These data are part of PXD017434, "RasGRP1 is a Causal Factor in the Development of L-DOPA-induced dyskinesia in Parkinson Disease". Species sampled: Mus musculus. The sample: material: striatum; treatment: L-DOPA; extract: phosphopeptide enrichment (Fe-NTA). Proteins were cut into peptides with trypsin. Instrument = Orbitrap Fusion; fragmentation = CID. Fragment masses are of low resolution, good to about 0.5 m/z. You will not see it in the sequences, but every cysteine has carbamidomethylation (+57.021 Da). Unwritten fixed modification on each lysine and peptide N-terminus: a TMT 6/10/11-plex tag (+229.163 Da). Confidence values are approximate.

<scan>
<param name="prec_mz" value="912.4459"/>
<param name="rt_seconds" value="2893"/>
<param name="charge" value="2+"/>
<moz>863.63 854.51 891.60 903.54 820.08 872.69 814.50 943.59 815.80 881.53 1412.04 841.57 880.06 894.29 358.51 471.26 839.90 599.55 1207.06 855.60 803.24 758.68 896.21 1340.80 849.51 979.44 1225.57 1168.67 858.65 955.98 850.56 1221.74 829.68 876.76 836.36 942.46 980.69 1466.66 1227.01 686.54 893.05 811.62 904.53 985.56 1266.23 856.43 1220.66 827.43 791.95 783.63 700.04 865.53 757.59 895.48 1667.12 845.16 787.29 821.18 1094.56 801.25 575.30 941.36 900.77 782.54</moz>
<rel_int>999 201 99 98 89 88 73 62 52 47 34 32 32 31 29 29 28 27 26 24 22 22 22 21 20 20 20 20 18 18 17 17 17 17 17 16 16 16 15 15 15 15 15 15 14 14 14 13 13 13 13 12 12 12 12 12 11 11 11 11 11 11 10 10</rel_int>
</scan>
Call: QLQSEQPQTAAARS(+79.97)
Match confidence: 0.95
Calculated monoisotopic mass: 1822.8777 Da
Cleavages seen: 8 of 13
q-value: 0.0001
Protein's organism: Mus musculus
Stretches of unproven order: S4-E5, P7-A10, A12-R13
Ion assignments: 358.51 [b1], 471.26 [b2], 599.55 [b3], 783.63 [y8-98], 815.80 [b5], 820.08 [b13^2+], 863.63 [precursor-98^2+], 881.53 [y8], 903.54 [precursor-18^2+], 943.59 [b6], 1225.57 [y11], 1340.80 [b10], 1412.04 [b11]